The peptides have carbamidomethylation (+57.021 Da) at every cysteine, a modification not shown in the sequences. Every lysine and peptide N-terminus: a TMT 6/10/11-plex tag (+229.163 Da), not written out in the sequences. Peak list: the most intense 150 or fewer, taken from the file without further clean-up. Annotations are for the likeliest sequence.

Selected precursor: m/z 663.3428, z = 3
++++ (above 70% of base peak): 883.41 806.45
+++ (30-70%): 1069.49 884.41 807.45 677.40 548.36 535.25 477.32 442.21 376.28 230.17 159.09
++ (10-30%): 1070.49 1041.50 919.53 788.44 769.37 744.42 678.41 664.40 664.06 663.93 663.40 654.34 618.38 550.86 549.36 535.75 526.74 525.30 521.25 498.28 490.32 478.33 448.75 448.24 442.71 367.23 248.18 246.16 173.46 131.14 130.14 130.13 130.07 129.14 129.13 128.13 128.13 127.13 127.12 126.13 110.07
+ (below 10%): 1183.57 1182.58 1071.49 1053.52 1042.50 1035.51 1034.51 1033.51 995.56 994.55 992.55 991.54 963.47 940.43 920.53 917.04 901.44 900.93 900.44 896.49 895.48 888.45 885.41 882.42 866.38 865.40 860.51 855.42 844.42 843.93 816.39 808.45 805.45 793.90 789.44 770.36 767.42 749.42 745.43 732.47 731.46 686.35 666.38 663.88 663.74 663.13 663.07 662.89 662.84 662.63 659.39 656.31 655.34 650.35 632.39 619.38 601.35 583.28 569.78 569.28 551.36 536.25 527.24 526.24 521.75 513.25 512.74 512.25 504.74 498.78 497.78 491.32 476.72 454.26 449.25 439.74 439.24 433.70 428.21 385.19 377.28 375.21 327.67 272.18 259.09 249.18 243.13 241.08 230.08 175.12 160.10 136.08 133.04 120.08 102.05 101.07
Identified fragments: 376.28 = y1; 477.32 = y2; 548.36 = y3; 677.40 = y4; 806.45 = y5; 919.53 = y6; 367.23 = b1; 454.26 = b2; 525.30 = b3; 654.34 = b4; 327.67 = b4++; 769.37 = b5; 385.19 = b5++; 883.41 = b6; 442.21 = b6++; 1069.49 = b7; 535.25 = b7++; 1182.58 = b8; 656.31 = b9++; 659.39 = y4-H2O; 788.44 = y5-H2O; 865.40 = b6-H2O; 866.38 = b6-NH3; 433.70 = b6-NH3++; 526.24 = b7-H2O++; 526.74 = b7-NH3++; 583.28 = b8-NH3++; 855.42 = a6; 1041.50 = a7; 230.08 = int(N[Deamidated]N); 241.08 = int(EE-H2O); 243.13 = int(IE); 259.09 = int(EE); 102.05 = imm. E; 110.07 = imm. H; 159.09 = imm. W; 230.17 = whole tag; 126.13 = reporter ion; 127.12 = reporter ion; 127.13 = reporter ion; 128.13 = reporter ion; 128.13 = reporter ion; 129.13 = reporter ion; 129.14 = reporter ion; 130.13 = reporter ion; 130.14 = reporter ion; 131.14 = reporter ion; 160.10 = imm. W 13C; 377.28 = y1 13C; 442.71 = b6++ 13C; 478.33 = y2 13C; 527.24 = b7-NH3++ 13C; 535.75 = b7++ 13C; 536.25 = b7++ 13C2; 549.36 = y3 13C; 655.34 = b4 13C; 678.41 = y4 13C; 789.44 = y5-H2O 13C; 807.45 = y5 13C; 808.45 = y5 13C2; 884.41 = b6 13C; 885.41 = b6 13C2; 920.53 = y6 13C; 1042.50 = a7 13C; 1070.49 = b7 13C; 1071.49 = b7 13C2; 1183.57 = b8 13C
Candidate: HSAEN[Deamidated]NWIEEATK 0.99
PTMs: deamidation on N5
Elemental formula: C81[13C]8H136N20[15N]2O29
Error: +0.7 ppm
Matched intensity: 66%
Backbone bonds with an ion: 12 of 12
From protein: Dynein axonemal light chain 1 (DNAL1, Q4LDG9)
Location: 156-168
Taxon: Homo sapiens
Precursor neutral mass: 1987.007 Da
Order not fixed by the main ion series: none

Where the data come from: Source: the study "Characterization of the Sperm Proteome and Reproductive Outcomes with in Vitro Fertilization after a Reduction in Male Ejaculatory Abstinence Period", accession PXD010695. Biological source: Homo sapiens. Recorded for this sample: material: sperm from semen; clinical group: normal. Proteolytic enzyme: trypsin. Acquired on Orbitrap Fusion with HCD.